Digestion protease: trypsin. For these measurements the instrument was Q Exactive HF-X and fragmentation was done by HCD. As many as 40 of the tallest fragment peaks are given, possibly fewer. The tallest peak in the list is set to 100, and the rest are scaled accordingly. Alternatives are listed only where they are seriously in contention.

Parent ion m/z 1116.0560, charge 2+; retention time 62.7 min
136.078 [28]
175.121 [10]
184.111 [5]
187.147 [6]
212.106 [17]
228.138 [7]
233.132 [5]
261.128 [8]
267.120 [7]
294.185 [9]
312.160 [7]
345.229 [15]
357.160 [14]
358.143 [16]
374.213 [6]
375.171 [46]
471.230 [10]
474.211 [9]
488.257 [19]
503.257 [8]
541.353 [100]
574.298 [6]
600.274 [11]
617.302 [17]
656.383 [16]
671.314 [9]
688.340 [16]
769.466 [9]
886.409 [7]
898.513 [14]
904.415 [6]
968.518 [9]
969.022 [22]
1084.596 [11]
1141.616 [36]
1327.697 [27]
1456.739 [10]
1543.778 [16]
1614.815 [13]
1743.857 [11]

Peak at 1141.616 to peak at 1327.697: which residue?
Here the gap is 186.081, a match for tryptophan (W) with its residue mass of 186.079.

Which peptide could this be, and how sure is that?
NPYLEASEWGWEIDPVGLR (prob. 99%)

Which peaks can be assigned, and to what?
136.078,imm Y
175.121,y1+
184.111,a2+
212.106,b2+
233.132,internal PY-CO
261.128,internal PY
312.160,internal DPV
345.229,y3+
357.160,b3-H2O+
358.143,b3-NH3+
374.213,internal PYL
375.171,b3+
471.230,b4-NH3+
488.257,b4+
503.257,internal PYLE
541.353,y5+
574.298,internal PYLEA
600.274,b5-NH3+
617.302,b5+
656.383,y6+
671.314,b6-NH3+
688.340,b6+
769.466,y7+
886.409,b8-H2O+
898.513,y8+
904.415,b8+
1084.596,y9+
1141.616,y10+
1327.697,y11+
1456.739,y12+
1543.778,y13+
1614.815,y14+
1743.857,y15+

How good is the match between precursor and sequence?
The calculated m/z equals 1116.0420; accordingly, the error equals +12.5 ppm.

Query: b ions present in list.
b2, b3, b4, b5, b6 and b8.

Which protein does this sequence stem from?
Glycoside hydrolase family 1 protein (CNY62_04770, A0A291C192, Brochothrix thermosphacta), residues 336 to 354.

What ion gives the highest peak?
m/z 541.353 is labelled y5+, which refers to the last 5 residues (PVGLR), charge 1+.